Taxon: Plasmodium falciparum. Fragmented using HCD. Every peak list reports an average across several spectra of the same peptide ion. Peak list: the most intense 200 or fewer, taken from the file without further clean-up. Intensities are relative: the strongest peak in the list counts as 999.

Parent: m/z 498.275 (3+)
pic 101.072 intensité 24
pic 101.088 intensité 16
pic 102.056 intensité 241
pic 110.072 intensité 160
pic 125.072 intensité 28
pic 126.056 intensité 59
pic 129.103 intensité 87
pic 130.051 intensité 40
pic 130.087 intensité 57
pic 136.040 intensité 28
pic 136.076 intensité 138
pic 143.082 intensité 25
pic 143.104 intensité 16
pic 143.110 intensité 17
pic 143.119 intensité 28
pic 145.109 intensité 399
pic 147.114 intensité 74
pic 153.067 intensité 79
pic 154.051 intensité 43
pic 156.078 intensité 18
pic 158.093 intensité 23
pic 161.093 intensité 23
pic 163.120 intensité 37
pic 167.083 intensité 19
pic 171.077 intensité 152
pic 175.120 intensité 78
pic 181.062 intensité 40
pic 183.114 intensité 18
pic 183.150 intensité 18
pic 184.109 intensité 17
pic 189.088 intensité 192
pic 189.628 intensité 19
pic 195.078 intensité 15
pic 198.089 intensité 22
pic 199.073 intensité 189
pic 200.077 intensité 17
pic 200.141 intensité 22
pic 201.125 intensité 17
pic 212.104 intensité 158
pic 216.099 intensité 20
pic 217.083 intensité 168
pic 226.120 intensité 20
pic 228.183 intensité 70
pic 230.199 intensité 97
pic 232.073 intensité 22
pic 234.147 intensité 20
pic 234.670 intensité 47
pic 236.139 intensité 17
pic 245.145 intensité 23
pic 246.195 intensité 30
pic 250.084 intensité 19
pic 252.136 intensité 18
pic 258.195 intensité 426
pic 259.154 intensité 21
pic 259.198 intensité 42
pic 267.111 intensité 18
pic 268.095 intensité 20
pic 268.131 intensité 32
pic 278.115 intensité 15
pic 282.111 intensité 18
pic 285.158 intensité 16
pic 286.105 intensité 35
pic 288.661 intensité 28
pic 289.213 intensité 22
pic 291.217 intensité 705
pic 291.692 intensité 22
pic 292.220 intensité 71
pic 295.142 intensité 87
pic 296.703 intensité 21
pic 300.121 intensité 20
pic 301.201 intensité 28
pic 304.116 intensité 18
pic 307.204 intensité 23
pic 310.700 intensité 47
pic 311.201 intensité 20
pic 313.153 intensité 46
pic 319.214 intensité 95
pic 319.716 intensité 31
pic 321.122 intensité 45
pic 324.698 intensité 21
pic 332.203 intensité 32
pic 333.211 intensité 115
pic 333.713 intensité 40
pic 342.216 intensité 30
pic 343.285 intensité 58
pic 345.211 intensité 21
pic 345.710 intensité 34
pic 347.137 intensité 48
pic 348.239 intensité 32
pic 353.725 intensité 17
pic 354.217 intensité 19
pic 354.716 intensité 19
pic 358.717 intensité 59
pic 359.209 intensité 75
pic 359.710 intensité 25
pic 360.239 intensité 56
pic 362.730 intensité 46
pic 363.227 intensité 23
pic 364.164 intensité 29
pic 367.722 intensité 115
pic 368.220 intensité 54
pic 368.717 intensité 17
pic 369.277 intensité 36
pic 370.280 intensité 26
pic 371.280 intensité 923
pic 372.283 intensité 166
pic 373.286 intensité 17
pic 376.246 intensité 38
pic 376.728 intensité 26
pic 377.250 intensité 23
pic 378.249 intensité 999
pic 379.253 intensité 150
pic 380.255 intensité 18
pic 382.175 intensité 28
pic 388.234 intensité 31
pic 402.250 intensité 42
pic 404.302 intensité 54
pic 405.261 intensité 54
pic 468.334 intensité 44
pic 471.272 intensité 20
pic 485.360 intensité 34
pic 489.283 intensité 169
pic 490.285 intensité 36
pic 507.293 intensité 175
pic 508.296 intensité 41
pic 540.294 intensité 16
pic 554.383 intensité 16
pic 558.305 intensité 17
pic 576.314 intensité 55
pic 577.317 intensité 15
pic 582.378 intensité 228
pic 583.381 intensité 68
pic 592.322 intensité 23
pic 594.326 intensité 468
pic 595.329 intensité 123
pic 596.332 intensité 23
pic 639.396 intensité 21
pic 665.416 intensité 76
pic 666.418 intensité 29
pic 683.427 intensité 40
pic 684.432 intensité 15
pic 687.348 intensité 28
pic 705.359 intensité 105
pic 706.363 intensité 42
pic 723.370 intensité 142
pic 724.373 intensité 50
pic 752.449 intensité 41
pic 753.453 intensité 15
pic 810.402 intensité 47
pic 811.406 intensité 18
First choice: [+144.1021]-LIPNTSESESK[+144.1021]
Posterior probability: 99%
Mods: an iTRAQ 4-plex tag on the N-terminus and an iTRAQ 4-plex tag on K11; Monoisotopic mass: 1491.8024 Da; Protein's organism: Plasmodium falciparum; Residues whose order the peaks leave open: none
Assignments:
E immonium: 102.056
whole tag: 145.109
int. TS-CO: 161.093
int. TS-H2O: 171.077
int. PN-CO: 184.109
int. TS: 189.088
y2++: 189.628
int. NT-H2O: 198.089
int. SE-H2O: 199.073
int. SE-H2O 13C: 200.077
int. PN: 212.104
int. NT: 216.099
int. SE: 217.083
a1: 230.199
y3-H2O++: 245.145
b1: 258.195
b1 13C: 259.198
int. SES-H2O: 286.105
y4-H2O++: 288.661
y1: 291.217
y1 13C: 292.220
int. PNT-H2O: 295.142
int. SES: 304.116
int. PNT: 313.153
a2: 343.285
y2-H2O: 360.239
b2: 371.280
b2 13C: 372.283
b2 13C2: 373.286
y2: 378.249
y2 13C: 379.253
y2 13C2: 380.255
b3: 468.334
y3-H2O: 489.283
y3-H2O 13C: 490.285
y3: 507.293
y3 13C: 508.296
a4: 554.383
y4-H2O: 576.314
y4-H2O 13C: 577.317
b4: 582.378
b4 13C: 583.381
y4: 594.326
y4 13C: 595.329
y4 13C2: 596.332
b5-H2O: 665.416
b5-H2O 13C: 666.418
b5: 683.427
b5 13C: 684.432
y5-H2O: 705.359
y5-H2O 13C: 706.363
y5: 723.370
y5 13C: 724.373
b6-H2O: 752.449
b6-H2O 13C: 753.453
y6: 810.402
y6 13C: 811.406